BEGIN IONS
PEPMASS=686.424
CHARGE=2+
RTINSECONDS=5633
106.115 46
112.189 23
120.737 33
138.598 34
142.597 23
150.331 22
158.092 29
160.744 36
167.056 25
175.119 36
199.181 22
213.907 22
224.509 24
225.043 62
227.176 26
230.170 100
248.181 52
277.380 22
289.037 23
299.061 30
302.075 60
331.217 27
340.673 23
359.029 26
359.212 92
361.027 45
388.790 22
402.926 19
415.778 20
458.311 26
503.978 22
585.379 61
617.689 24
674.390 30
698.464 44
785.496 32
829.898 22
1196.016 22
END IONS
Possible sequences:
* [TMT6plex]-ELLLSELLGR	almost certain
Mods: a TMT 6/10/11-plex tag on the N-terminus
Chemical formula: C59[13C]4H111N14[15N]O18
Calculated monoisotopic mass: 1370.8336 Da
Bond coverage: 6 of 9
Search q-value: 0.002
Source protein: Winged helix repair factor 1 (WHR1, P49842)
Location: 206-215
Protein's organism: Homo sapiens
Observed mass: 1370.833 Da
Order not fixed by the main ion series: L7-G9
Peak labels:
| m/z | ion |
|---|---|
| 175.12 | y1 +R |
| 458.31 | y4 +LLG |
| 359.21 | b1 +[TMT6plex]-E |
| 585.38 | b3 +LL |
| 698.46 | b4 +L |
| 785.50 | b5 +S |
| 158.09 | y1-NH3 |
| 331.22 | a1 |
| 230.17 | whole tag |

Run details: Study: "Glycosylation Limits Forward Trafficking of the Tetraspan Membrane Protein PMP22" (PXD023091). Taxon: Homo sapiens. Recorded for this sample: strain: HEK293; material: cell lysate; treatment: anti-myc co-immunoprecipitation (PMP22 bait); extract: anti-myc immunoprecipitate; method: TMT 6-plex, MudPIT LC-MS/MS. The proteins underwent trypsin digestion. Fragmentation by HCD.